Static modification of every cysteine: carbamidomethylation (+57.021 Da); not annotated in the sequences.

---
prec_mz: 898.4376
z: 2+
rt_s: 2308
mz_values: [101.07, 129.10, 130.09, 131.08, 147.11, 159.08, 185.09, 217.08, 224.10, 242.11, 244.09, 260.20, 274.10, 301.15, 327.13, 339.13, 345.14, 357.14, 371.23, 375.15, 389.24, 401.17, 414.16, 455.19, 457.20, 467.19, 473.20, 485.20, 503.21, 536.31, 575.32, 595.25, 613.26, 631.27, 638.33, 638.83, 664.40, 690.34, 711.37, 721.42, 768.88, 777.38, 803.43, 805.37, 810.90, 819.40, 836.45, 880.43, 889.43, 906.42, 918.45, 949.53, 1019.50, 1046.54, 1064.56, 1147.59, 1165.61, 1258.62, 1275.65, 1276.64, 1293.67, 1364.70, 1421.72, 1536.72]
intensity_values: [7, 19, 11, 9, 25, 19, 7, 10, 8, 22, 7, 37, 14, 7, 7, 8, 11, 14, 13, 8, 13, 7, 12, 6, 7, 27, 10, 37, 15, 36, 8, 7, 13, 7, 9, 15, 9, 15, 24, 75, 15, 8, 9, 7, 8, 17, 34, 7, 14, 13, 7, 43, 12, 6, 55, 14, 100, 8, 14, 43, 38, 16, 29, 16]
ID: GTTDGAQTDLDGKFELK
Posterior probability: 99%
Mods: none | Formula: C76H122N20O30 | Error: -1.6 ppm | Bonds covered: 15 of 16 | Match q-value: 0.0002 | Cleavage: one end was not made by the enzyme | Stretches of unproven order: G1-T2
Interpreted peaks:
| m/z | ion |
|---|---|
| 147.11 | y1 |
| 260.20 | y2 |
| 389.24 | y3 |
| 536.31 | y4 |
| 664.40 | y5 |
| 721.42 | y6 |
| 836.45 | y7 |
| 949.53 | y8 |
| 1064.56 | y9 |
| 1165.61 | y10 |
| 1293.67 | y11 |
| 1364.70 | y12 |
| 1421.72 | y13 |
| 711.37 | y13++ |
| 768.88 | y14++ |
| 819.40 | y15++ |
| 159.08 | b2 |
| 375.15 | b4 |
| 503.21 | b6 |
| 631.27 | b7 |
| 129.10 | y1-H2O |
| 130.09 | y1-NH3 |
| 371.23 | y3-H2O |
| 1046.54 | y9-H2O |
| 1275.65 | y11-H2O |
| 1276.64 | y11-NH3 |
| 638.33 | y11-H2O++ |
| 638.83 | y11-NH3++ |
| 810.90 | y15-NH3++ |
| 242.11 | b3-H2O |
| 357.14 | b4-H2O |
| 414.16 | b5-H2O |
| 485.20 | b6-H2O |
| 613.26 | b7-H2O |
| 131.08 | a2 |
| 889.43 | prec-H2O++ |
| 217.08 | int TD |
| 244.09 | int DGA |
| 274.10 | int TDG |
| 301.15 | int AQT |
| 327.13 | int QTD-H2O |
| 345.14 | int QTD |
| 401.17 | int DLDG |
| 101.07 | immonium Q |

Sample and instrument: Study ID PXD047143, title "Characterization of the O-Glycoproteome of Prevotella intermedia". The sample was taken from Prevotella intermedia ATCC 25611 = DSM 20706. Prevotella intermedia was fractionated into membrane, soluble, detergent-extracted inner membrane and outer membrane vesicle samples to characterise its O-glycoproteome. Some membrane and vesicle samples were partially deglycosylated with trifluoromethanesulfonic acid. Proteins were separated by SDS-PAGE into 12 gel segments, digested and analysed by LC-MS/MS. Recorded for this sample: strain: ATCC 25611. Peptides were generated by digestion with trypsin. These spectra were measured on Orbitrap Fusion Lumos.